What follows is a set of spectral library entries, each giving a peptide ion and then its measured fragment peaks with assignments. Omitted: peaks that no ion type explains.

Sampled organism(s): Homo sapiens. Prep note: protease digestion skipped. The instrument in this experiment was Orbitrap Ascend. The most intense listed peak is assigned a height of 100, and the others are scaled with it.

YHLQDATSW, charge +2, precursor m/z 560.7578
{110.071, 20} (H immonium) | {136.076, 89} (Y immonium) | {159.092, 48} (W immonium) | {205.097, 100} (y1) | {292.130, 82} (y2)
{301.130, 44} (b2) | {414.213, 45} (b3) | {494.239, 19} (HLQD internal) | {639.288, 23} (b5-H2O) | {657.300, 64} (b5)
{728.335, 50} (b6) | {811.374, 86} (b7-H2O) | {829.382, 22} (b7) | {898.399, 72} (b8-H2O) | {916.415, 72} (b8)
Reliability: confident, 99%

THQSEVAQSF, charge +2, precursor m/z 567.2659
{110.071, 10} (H immonium) | {120.081, 39} (F immonium) | {166.086, 63} (y1) | {235.108, 11} (y2-H2O) | {239.114, 29} (b2)
{253.118, 93} (y2) | {363.166, 10} (y3-H2O) | {367.174, 20} (b3) | {377.180, 18} (b7^2+) | {565.239, 11} (b5-H2O)
{583.247, 46} (b5) | {664.306, 12} (b6-H2O) | {682.317, 100} (b6) | {735.342, 8} (b7-H2O) | {753.353, 73} (b7)
{881.413, 68} (b8) | {950.438, 13} (b9-H2O) | {968.449, 15} (b9)
Reliability: confident, 99%

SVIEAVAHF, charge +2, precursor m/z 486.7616
{110.071, 8} (H immonium) | {120.081, 3} (F immonium) | {159.113, 100} (a2) | {166.086, 2} (y1) | {181.109, 2} (AH-CO internal)
{187.108, 19} (b2) | {209.103, 9} (AH internal) | {215.139, 16} (IE-CO internal) | {243.135, 11} (IE internal) | {285.135, 4} (y2-H2O)
{300.192, 4} (b3) | {303.146, 38} (y2) | {308.172, 3} (VAH internal) | {314.171, 4} (IEA internal) | {356.172, 2} (y3-H2O)
{371.194, 2} (EAVA internal) | {374.183, 23} (y3) | {379.211, 5} (AVAH internal) | {473.251, 8} (y4) | {544.288, 47} (y5)
{655.320, 15} (y6-H2O) | {673.331, 53} (y6) | {768.405, 2} (y7-H2O) | {786.415, 97} (y7)
Reliability: confident, 99%

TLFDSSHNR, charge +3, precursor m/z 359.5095
{110.070, 48} (H immonium) | {120.081, 85} (F immonium) | {175.119, 24} (y1) | {187.144, 91} (a2) | {213.614, 13} (y3^2+)
{215.139, 7} (b2) | {225.099, 6} (SH internal) | {235.108, 9} (FD-CO internal) | {263.103, 6} (FD internal) | {289.162, 12} (y2)
{426.221, 13} (y3) | {431.693, 18} (y7^2+) | {513.253, 23} (y4) | {583.259, 6} (y5-NH3) | {600.285, 100} (y5)
{697.299, 8} (y6-H2O) | {715.311, 58} (y6)
Reliability: confident, 99%

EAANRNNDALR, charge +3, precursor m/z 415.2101
{158.093, 5} (y1-NH3) | {173.092, 9} (a2) | {175.119, 33} (y1) | {183.077, 9} (b2-H2O) | {271.151, 2} (NR internal)
{271.177, 3} (y2-NH3) | {288.203, 26} (y2) | {342.189, 3} (ANR internal) | {359.241, 55} (y3) | {368.161, 3} (b4-H2O)
{474.268, 23} (y4) | {500.221, 4} (RNND internal) | {524.258, 8} (b5-H2O) | {588.312, 6} (y5) | {638.302, 14} (b6-H2O)
{702.354, 10} (y6) | {752.344, 4} (b7-H2O) | {841.428, 18} (y7-NH3) | {858.455, 23} (y7) | {867.376, 3} (b8-H2O)
{955.472, 39} (y8-NH3) | {972.497, 54} (y8) | {1026.508, 46} (y9-NH3) | {1043.535, 100} (y9) | {1114.571, 22} (y10)
Reliability: confident, 99%